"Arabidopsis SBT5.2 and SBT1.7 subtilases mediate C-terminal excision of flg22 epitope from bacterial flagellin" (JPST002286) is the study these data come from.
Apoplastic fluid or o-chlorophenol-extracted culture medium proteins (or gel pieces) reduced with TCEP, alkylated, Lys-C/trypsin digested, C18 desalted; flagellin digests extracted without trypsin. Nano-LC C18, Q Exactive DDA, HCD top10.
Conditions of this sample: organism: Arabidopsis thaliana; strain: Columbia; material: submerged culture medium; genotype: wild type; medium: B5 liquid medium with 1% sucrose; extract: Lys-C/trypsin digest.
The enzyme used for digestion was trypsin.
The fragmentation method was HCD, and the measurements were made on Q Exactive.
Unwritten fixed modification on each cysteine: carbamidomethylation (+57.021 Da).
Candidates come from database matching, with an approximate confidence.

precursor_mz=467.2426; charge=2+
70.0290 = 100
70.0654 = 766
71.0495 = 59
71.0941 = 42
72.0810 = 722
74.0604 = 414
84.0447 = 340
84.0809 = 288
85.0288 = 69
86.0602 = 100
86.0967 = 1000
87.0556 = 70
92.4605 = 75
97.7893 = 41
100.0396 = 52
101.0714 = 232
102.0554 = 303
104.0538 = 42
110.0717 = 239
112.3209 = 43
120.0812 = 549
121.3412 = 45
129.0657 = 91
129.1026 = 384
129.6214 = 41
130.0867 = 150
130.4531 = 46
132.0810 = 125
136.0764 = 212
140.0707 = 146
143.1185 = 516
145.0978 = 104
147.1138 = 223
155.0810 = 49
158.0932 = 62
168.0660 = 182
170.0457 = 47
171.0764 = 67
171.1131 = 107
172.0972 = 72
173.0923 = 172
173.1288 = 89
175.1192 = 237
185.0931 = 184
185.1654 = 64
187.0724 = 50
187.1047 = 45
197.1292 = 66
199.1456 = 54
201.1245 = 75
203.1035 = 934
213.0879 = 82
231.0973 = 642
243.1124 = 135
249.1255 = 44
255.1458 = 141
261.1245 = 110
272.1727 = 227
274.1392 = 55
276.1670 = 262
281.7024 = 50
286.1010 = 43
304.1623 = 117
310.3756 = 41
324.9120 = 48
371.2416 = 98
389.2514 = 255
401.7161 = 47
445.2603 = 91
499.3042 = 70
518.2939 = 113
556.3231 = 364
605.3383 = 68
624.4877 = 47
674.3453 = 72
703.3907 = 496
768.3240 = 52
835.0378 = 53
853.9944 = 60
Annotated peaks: y1 +R 175.1192; y2 +P 272.1727; y3 +V 371.2416; y4 +Q 499.3042; y5 +G 556.3231; y6 +F 703.3907; b2 +TE 231.0973; y1-17 158.0932; y2-17 255.1458; b2-18 213.0879; a1 74.0604; a2 203.1035; internal VP 197.1292; imm. P 70.0654; imm. V 72.0810; imm. E-18 84.0447; imm. Q 101.0714; imm. E 102.0554; imm. F 120.0812
What it could be:
1) TEFGQVPR (confidence 99%)
PTMs: none | Calculated mass: 932.4716 Da | Explained intensity: 48% | Bond coverage: 6 of 7